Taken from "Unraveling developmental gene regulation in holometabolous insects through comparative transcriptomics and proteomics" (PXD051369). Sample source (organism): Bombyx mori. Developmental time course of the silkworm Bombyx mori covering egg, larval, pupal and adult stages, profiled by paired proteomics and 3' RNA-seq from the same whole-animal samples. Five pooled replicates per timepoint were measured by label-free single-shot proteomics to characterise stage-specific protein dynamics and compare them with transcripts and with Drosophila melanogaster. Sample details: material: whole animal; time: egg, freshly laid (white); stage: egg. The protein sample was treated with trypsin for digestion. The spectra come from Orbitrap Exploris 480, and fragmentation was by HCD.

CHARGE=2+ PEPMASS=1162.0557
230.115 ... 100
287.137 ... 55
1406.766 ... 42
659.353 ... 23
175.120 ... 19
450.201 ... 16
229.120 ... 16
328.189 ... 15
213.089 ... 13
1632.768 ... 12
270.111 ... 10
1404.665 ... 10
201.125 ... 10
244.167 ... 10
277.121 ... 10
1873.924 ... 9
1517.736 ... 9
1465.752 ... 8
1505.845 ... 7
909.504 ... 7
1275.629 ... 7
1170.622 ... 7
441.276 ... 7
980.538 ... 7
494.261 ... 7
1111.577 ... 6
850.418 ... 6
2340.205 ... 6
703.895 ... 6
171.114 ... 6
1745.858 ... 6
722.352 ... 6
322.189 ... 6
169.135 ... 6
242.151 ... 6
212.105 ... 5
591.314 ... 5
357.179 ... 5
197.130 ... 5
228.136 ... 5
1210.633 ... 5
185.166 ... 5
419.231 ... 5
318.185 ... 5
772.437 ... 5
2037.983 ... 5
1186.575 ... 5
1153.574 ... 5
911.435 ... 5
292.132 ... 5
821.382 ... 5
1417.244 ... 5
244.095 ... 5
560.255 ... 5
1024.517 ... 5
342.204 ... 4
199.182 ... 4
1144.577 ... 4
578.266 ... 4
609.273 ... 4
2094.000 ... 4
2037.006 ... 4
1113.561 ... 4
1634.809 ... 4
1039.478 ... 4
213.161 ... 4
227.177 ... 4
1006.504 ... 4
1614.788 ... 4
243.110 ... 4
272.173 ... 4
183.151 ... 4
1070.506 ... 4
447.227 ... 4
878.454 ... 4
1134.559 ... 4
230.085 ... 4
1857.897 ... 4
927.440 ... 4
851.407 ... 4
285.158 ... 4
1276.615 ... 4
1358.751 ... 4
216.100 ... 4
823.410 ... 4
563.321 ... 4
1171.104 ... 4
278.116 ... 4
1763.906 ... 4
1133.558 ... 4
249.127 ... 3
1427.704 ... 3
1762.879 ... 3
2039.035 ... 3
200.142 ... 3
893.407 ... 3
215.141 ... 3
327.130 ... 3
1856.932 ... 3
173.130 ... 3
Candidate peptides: {"GIFEFTDTIHNEIDLQYGPN": 0.99}
Molecular formula: C105H151N25O35 | Calculated mass: 2322.0804 Da | Precursor error: +7.1 ppm | Precursor neutral mass: 2322.097 Da | Peptide ends: one end was not made by the enzyme | Order not fixed by the main ion series: F5-T8, H10-N11, P19-N20
Fragment ions:
230.115: y2
287.137: y3
450.201: y4
213.089: y2-NH3
1632.768: b14
270.111: y3-NH3
1404.665: b12
1873.924: b16
1517.736: b13
1275.629: b11
171.114: b2
1745.858: b15
212.105: y2-H2O
357.179: internal-NEI
419.231: a4
318.185: b3
911.435: b8
1024.517: b9
342.204: internal-IDL
578.266: y5
2094.000: b18
2037.006: b17
1006.504: b9-H2O
1614.788: b14-H2O
447.227: b4
1133.558: y19²⁺
893.407: b8-H2O